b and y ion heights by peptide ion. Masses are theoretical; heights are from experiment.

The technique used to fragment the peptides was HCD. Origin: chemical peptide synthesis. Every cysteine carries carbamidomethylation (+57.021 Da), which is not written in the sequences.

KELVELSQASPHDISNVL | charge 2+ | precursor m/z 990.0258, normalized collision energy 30
231.170 5 y2
258.145 22 b2
345.213 2 y3
371.229 29 b3
470.297 35 b4
545.329 2 y5
591.822 2 b11++
599.340 30 b5
660.356 15 y6
712.424 37 b6
717.865 100 b13++
774.407 47 b14++
797.415 15 y7
799.456 18 b7
817.923 23 b15++
861.457 5 y16++
874.944 66 b16++
894.468 49 y8
924.479 68 b17++
927.515 15 b8
981.500 45 y9
998.552 30 b9
1052.537 12 y10
1085.584 33 b10
1180.596 6 y11
1182.636 2 b11
1267.628 19 y12
1319.695 6 b12
1380.712 7 y13
1434.722 3 b13
1509.754 5 y14

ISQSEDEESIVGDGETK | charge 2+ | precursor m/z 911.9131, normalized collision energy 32
147.113 5 y1
201.123 9 b2
248.160 25 y2
329.182 4 b3
377.203 3 y3
416.214 8 b4
434.225 43 y4
545.257 2 b5
549.251 14 y5
606.273 100 y6
660.284 4 b6
705.341 70 y7
789.326 1 b7
818.425 20 y8
905.457 43 y9
918.369 3 b8
1005.401 2 b9
1034.500 25 y10
1163.543 18 y11
1278.570 27 y12
1389.602 5 b13
1407.612 15 y13
1494.644 33 y14
1709.735 3 y16

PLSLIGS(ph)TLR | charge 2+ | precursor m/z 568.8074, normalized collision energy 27
175.119 8 y1
211.144 69 b2
288.203 3 y2
298.176 40 b3
389.251 7 y3
411.260 33 b4
524.344 18 b5
556.249 6 y4
581.366 2 b6
613.271 26 y5
726.355 34 y6
839.439 18 y7
926.471 100 y8
1039.555 17 y9

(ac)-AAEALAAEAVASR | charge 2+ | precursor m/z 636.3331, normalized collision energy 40
175.119 15 y1
185.092 40 b2
262.151 10 y2
314.135 100 b3
333.188 15 y3
385.172 80 b4
432.257 10 y4
498.256 20 b5
503.294 28 y5
569.293 8 b6
632.336 19 y6
640.330 2 b7
703.373 45 y7
774.410 67 y8
887.495 33 y9
958.532 20 y10
1087.574 3 y11